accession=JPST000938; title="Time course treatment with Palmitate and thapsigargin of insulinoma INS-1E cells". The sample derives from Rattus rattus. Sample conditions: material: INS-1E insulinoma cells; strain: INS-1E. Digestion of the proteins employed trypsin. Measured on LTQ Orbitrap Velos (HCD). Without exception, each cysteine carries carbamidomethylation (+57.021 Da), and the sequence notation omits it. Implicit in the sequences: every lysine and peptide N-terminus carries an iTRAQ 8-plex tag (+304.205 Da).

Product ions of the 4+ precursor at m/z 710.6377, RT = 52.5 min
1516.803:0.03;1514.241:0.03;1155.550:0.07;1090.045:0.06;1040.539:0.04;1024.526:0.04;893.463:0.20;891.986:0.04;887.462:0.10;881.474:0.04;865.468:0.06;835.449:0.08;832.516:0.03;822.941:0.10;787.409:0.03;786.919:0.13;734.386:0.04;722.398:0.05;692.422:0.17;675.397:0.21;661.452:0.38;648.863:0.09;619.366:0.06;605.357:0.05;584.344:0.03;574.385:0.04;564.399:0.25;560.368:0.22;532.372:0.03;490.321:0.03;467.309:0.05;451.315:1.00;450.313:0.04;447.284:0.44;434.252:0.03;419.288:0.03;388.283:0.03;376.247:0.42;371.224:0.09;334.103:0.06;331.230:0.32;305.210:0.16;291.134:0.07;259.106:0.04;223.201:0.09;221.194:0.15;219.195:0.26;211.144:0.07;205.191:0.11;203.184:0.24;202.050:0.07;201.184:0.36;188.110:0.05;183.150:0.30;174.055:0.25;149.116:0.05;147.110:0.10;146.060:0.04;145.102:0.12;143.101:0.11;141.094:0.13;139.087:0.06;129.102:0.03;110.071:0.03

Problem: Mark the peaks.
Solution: 451.32: y1+ +K; 564.40: y2+ +I; 661.45: y3+ +P; 331.23: y3++; 832.52: y5+ +GN; 376.25: b1+ +A; 447.28: b2+ +A; 560.37: b3+ +I; 675.40: b4+ +D; 893.46: b5+ +W(+31.99); 1040.54: b6+ +F; 1155.55: b7+ +D; 822.94: b9++ +GK; 887.46: b10++ +E; 1090.05: b14++; 891.99: y11-NH3++; 419.29: a2+; 532.37: a3+; 865.47: a5+; 183.15: int. PI-CO; 211.14: int. PI; 259.11: int. SGN; 334.10: int. DW(+31.99); 490.32: int. GK; 605.36: int. DGK; 619.37: int. GKE; 734.39: int. DGKE; 305.21: intact tag

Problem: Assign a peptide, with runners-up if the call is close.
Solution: {"AAIDW(+31.99)FDGKEFSGNPIK": 0.90}